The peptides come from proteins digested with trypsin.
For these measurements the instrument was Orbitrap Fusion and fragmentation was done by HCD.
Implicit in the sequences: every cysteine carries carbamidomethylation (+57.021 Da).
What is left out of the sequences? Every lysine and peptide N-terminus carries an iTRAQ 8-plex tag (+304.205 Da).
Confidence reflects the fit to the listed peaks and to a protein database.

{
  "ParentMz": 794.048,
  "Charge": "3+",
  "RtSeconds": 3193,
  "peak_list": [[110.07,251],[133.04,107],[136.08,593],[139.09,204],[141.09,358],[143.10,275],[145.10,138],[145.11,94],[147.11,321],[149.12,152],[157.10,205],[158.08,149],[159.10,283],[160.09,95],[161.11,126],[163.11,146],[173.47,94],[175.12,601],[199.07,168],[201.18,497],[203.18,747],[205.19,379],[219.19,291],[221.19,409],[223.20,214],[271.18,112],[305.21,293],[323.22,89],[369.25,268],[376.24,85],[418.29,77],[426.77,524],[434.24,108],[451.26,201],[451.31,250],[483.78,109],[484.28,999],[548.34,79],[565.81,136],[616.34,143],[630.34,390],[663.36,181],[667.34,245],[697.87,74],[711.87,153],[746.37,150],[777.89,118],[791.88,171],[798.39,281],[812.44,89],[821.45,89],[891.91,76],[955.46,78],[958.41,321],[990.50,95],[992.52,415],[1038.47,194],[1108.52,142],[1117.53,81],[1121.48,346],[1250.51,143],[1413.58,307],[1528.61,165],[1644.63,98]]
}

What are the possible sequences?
{"KDDYEYCMSEYLR": 0.99}

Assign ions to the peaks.
175.12	y1
451.26	y3
667.34	y5
798.39	y6
958.41	y7
1121.48	y8
1250.51	y9
1413.58	y10
1528.61	y11
369.25	b1++
426.77	b2++
484.28	b3++
565.81	b4++
630.34	b5++
711.87	b6++
791.88	b7++
271.18	y2-NH3
434.24	y3-NH3
891.91	b9-H2O++
1038.47	b11-NH3++
133.04	imm(C(cam))
136.08	imm(Y)

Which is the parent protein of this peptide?
Geranylgeranyl transferase type-2 subunit beta (A0A8D1U479), residues 34 to 46; the same sequence is also encoded elsewhere (other genes: 6).

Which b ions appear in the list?
b1, b2, b3, b4, b5, b6 and b7.